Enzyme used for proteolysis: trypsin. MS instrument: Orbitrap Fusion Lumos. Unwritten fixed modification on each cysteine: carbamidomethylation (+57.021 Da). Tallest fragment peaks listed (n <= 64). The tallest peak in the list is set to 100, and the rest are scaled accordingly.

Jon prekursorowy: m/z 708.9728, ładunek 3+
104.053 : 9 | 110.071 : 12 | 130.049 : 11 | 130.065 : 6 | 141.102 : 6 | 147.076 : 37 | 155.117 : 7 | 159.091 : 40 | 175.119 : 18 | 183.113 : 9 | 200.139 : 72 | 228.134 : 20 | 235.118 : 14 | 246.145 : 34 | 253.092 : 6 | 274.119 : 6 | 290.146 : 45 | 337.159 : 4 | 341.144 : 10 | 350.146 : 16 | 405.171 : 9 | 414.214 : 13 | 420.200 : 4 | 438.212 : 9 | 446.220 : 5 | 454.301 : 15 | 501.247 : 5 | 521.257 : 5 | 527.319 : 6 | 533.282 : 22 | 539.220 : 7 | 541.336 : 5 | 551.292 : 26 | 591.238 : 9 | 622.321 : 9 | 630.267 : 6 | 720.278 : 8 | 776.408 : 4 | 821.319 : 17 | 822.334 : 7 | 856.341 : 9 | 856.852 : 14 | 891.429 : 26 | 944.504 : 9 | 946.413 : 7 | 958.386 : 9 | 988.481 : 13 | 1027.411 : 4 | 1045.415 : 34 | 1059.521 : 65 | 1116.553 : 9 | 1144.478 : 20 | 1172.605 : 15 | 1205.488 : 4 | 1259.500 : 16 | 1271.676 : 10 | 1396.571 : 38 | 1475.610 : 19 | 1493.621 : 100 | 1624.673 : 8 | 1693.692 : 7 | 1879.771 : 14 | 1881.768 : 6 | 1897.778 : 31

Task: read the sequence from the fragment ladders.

The precursor m/z of 708.9728 at charge 3+ translates to a neutral mass of 2123.897 Da.

y ions read from the C-terminal end; the starting point is water plus a proton (19.018):
y1 175.119: +156.101 = R
y2 290.146: +115.027 = D
y3 405.171: +115.025 = D
y ion 591.238: +186.067 = a gap that could be W, or A + D, or E + G
y ion 720.278: +129.040 = E
y ion 821.319: +101.041 = T
y ion 958.386: +137.067 = H
y ion 1045.415: +87.029 = S
y ion 1144.478: +99.063 = V
y ion 1259.500: +115.022 = D
y ion 1396.571: +137.071 = H
y ion 1493.621: +97.050 = P
y ion 1624.673: +131.052 = M
y ion 1897.778: +273.105 = a gap that could be C(+57.02) + L/I, or S + W
Gap from the last y ion to MH+: 227.13 = a gap that could be A + R, or L/I + N, or Q + V

b series, read from the N-terminus, starting from a proton (1.007):
b2 228.134: +227.127 = a gap that could be A + R, or L/I + N, or Q + V
b3 414.214: +186.080 = W
b4 501.247: +87.033 = S

Result: [227.127]WSMPHDVSHTE[186.067]DDR, incomplete where a mass is shown.

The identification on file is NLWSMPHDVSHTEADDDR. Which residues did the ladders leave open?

227.127 Da is NL, whose residues add up to 227.127.
186.067 Da is AD, whose residues add up to 186.064.
Its calculated mass is 2123.897 Da, and the precursor gives 2123.897.

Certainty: 0.99
Marked peaks: 104.053 -> immonium M; 110.071 -> immonium H; 159.091 -> immonium W; 175.119 -> y1; 200.139 -> a2; 228.134 -> b2; 235.118 -> int(PH); 253.092 -> int(HD); 274.119 -> int(WS); 290.146 -> y2; 350.146 -> int(PHD); 405.171 -> y3; 414.214 -> b3; 501.247 -> b4; 591.238 -> y5; 630.267 -> y11 2+; 720.278 -> y6; 821.319 -> y7; 856.341 -> y15 2+; 958.386 -> y8; 1027.411 -> y9-H2O; 1045.415 -> y9; 1144.478 -> y10; 1259.500 -> y11; 1396.571 -> y12; 1475.610 -> y13-H2O; 1493.621 -> y13; 1624.673 -> y14; 1693.692 -> y15-H2O; 1879.771 -> y16-H2O; 1897.778 -> y16